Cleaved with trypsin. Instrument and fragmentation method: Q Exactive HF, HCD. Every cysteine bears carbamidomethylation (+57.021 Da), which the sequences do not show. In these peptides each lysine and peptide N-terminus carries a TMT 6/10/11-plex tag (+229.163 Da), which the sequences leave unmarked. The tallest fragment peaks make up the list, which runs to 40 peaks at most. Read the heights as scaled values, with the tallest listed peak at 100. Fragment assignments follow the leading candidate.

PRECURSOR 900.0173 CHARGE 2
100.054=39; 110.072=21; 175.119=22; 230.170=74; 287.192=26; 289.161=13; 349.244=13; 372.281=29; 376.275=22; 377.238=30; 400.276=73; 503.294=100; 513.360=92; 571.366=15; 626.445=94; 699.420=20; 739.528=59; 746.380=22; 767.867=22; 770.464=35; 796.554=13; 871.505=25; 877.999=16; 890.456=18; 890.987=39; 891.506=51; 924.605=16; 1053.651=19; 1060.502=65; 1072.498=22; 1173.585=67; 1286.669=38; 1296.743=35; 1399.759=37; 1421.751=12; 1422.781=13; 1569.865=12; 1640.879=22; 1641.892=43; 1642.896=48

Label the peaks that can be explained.
y(1) +R 175.119; y(3) +GG 289.161; y(5) +TL 503.294; y(7) +QD 746.380; y(10) +GQE 1060.502; y(11) +L 1173.585; y(12) +I 1286.669; y(13) +L 1399.759; b(1) +G 287.192; b(2) +I 400.276; b(3) +L 513.360; b(4) +I 626.445; b(5) +L 739.528; b(6) +G 796.554; b(7) +Q 924.605; b(8) +E 1053.651; b(10) +QD 1296.743; a(2) 372.281; parent-NH3²⁺ 891.506; whole tag 230.170

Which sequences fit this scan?
GILILGQEQDTLGGR (high)

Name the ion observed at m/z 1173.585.
m/z 1173.585 is identified as y(11), representing the last 11 residues (LGQEQDTLGGR), charge 1+.

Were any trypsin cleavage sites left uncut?
None.

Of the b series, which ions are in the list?
b1, b2, b3, b4, b5, b6, b7, b8 and b10.

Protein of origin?
Neuronal pentraxin receptor (Nptxr, O35764), residues 412 to 426.